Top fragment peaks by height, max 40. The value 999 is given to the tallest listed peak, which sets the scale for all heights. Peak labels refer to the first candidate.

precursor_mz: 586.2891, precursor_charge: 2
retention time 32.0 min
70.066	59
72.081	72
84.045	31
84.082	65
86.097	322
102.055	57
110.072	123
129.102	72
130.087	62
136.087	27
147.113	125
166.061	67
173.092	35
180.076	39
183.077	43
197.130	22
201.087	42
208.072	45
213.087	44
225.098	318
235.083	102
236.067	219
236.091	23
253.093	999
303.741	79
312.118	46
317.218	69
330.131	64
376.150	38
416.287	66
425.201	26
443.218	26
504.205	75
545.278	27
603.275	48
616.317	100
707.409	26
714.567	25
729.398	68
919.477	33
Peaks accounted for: 70.066 is Imm-P; 72.081 is Imm-V; 84.045 is Imm-Q-NH3; 84.082 is Imm-K-NH3; 86.097 is Imm-L/I; 110.072 is Imm-H; 129.102 is y1-H2O; 130.087 is y1-NH3; 147.113 is y1; 213.087 is internal-PD; 225.098 is a2; 235.083 is b2-H2O; 253.093 is b2; 317.218 is y3; 376.150 is internal-PDY; 416.287 is y4; 504.205 is internal-PDYQ; 603.275 is internal-PDYQV; 707.409 is y6
Candidates: {"DHPDYQVGIK": "99%"}
Modifications: none
Chemical formula: C52H78N14O17
Calculated monoisotopic mass: 1170.5669 Da
Mass error: -2.8 ppm
Share of listed intensity explained: 71%
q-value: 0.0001
Precursor neutral mass: 1170.564 Da

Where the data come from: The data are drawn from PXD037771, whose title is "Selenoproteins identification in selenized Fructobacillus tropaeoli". The sample under study is from Fructobacillus tropaeoli. Sample details: strain: CRL 2034; material: cell-free extract; medium: MRSf; time: 24 h growth; extract: size-exclusion chromatography selenium peak fraction, trypsin digest. Digestion of the proteins employed trypsin. Mass spectrometer: Q Exactive HF. Fragmentation method: HCD.